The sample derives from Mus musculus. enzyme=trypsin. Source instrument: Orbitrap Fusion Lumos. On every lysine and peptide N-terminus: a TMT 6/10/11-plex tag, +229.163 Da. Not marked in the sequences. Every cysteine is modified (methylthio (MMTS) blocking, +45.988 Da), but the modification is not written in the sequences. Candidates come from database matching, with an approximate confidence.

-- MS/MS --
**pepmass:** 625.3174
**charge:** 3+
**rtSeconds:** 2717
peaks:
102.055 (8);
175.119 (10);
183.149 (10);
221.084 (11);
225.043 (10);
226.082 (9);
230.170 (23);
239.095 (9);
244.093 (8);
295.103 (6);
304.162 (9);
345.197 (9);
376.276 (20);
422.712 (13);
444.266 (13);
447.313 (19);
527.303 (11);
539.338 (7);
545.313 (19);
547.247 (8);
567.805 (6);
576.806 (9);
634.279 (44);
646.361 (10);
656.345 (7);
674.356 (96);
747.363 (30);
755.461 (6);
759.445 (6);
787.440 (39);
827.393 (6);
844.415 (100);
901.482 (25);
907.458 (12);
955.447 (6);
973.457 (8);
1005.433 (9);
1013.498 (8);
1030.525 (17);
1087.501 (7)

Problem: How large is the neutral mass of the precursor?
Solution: First m/z − 1.00728, then × 3: 1872.930 Da.

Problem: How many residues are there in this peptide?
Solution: Length: 14 residues.

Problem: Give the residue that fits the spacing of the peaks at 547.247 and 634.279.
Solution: The gap comes to 87.032. The residue that fits is serine (S), residue mass 87.032.

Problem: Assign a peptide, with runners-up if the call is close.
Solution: N(+0.98)VTELNEPLSNEER [0.99]

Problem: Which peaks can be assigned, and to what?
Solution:
  175.119 y1
  304.162 y2
  547.247 y4
  634.279 y5
  747.363 y6
  844.415 y7
  422.712 y7^2
  973.457 y8
  1087.501 y9
  345.197 b1
  444.266 b2
  545.313 b3
  674.356 b4
  787.440 b5
  901.482 b6
  1030.525 b7
  827.393 y7-NH3
  955.447 y8-H2O
  527.303 b3-H2O
  656.345 b4-H2O
  1013.498 b7-NH3
  646.361 a4
  759.445 a5
  226.082 int. NE-H2O
  244.093 int. NE
  102.055 Imm-E
  230.170 intact tag

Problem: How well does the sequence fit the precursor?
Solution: The m/z calculates to 625.3162, so the error is +1.9 ppm.

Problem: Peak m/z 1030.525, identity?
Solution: mz=1030.525; ion=b7; description=the first 7 residues (NVTELNE), charge 1+

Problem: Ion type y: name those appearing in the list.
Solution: y1, y2, y4, y5, y6, y7, y8 and y9.